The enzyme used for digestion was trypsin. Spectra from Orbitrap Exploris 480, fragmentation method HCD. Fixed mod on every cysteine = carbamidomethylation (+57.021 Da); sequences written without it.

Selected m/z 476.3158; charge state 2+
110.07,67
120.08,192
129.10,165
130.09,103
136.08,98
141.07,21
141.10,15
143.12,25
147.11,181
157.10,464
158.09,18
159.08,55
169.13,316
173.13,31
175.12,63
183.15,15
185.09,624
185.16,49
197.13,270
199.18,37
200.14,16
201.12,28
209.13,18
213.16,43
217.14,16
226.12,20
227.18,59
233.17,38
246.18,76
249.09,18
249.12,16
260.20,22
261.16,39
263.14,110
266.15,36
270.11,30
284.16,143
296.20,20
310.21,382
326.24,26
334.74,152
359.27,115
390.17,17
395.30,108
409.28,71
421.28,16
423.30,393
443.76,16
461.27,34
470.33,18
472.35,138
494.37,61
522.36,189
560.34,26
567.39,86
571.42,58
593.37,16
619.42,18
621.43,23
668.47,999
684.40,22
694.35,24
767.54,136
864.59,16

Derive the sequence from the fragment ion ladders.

Charge 2+ and m/z 476.3158 put the neutral mass of the precursor at 950.617 Da.

Starting from water plus a proton (19.018), the y series reads from the C-terminus:
y1 147.11: +128.09 = K
y2 246.18: +99.07 = V
y3 359.27: +113.09 = L/I
y4 472.35: +113.08 = L/I
y5 571.42: +99.07 = V
y6 668.47: +97.05 = P
y7 767.54: +99.07 = V
y8 864.59: +97.05 = P
Taking the last y ion from MH+ leaves 87.03 = S

b series, read from the N-terminus, starting from a proton (1.007):
b2 185.09: +184.08 = a gap, perhaps P + S
b3 284.16: +99.07 = V
b ion 593.37: +309.21 = a gap, left open
Going from the last b ion to the whole peptide (MH+ minus water): 340.24 = a gap, left open

Sequence matched: SPVPVLLVK (theoretical mass 950.616 Da). Telling L from I takes more than these masses.

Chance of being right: 99%
What each peak is: 147.11 = y(1)+; 246.18 = y(2)+; 359.27 = y(3)+; 472.35 = y(4)+; 571.42 = y(5)+; 668.47 = y(6)+; 334.74 = y(6)++; 767.54 = y(7)+; 864.59 = y(8)+; 185.09 = b(2)+; 284.16 = b(3)+; 593.37 = b(6)+; 129.10 = y(1)-H2O+; 130.09 = y(1)-NH3+; 266.15 = b(3)-H2O+; 157.10 = a(2)+; 169.13 = internal PV-CO; 185.16 = internal VL-CO; 197.13 = internal PV; 199.18 = internal LL-CO; 213.16 = internal VL; 227.18 = internal LL; 296.20 = internal VPV; 310.21 = internal PVL; 326.24 = internal VLL; 409.28 = internal VPVL; 423.30 = internal PVLL; 522.36 = internal PVLLV; 619.42 = internal PVPVLL